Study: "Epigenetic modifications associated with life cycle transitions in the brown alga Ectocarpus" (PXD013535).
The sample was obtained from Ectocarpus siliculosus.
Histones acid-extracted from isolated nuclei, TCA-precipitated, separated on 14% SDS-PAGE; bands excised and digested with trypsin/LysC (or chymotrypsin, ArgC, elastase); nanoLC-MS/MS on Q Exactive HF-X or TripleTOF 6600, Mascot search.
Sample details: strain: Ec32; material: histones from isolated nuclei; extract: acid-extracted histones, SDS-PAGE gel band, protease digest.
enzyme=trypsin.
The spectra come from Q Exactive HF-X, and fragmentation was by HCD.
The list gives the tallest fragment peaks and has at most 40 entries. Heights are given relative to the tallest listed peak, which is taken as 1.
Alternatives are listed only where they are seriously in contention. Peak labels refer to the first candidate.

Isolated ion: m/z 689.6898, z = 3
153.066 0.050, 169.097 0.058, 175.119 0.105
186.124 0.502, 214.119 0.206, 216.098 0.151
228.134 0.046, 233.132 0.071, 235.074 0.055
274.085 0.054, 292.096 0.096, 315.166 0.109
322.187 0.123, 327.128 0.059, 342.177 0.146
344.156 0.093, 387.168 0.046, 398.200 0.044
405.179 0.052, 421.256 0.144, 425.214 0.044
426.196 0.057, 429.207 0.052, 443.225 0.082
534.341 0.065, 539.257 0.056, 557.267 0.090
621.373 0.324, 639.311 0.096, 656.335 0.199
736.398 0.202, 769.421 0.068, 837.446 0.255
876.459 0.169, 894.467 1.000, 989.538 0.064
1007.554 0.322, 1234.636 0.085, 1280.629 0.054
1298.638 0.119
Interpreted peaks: y1 = 175.119, a2 = 186.124, b2 = 214.119, QS internal = 216.098, VQ internal = 228.134, SM[Oxidation] internal = 235.074, GSM[Oxidation]-H2O internal = 274.085, GSM[Oxidation] internal = 292.096, VQS internal = 315.166, y2 = 322.187, b3 = 342.177, QSQ internal = 344.156, IGSM[Oxidation] internal = 405.179, y3 = 421.256, b4 = 429.207, VQSQ internal = 443.225, y4 = 534.341, b5-H2O = 539.257, b5 = 557.267, y5 = 621.373, b6-NH3 = 639.311, b6 = 656.335, y6 = 736.398, b7 = 769.421, y7 = 837.446, y8-H2O = 876.459, y8 = 894.467, y9-H2O = 989.538, y9 = 1007.554, y12-CH4SO = 1234.636, y12-H2O = 1280.629, y12 = 1298.638
Candidate: NVQSQVIGSM[Oxidation]IGTDSIVFR (prob. 99%)
Chemical formula: C88H147N25O30S | Theoretical neutral mass: 2066.0466 Da | Precursor error: +0.4 ppm | Explained intensity: 92% | Bonds covered: 15 of 18 | Protein match: Pyruvate kinase (Esi_0349_0012, D7FYR2) | Taxon: Ectocarpus siliculosus | Measured neutral mass: 2066.048 Da | Order taken from the database: N1-V2, G8-M10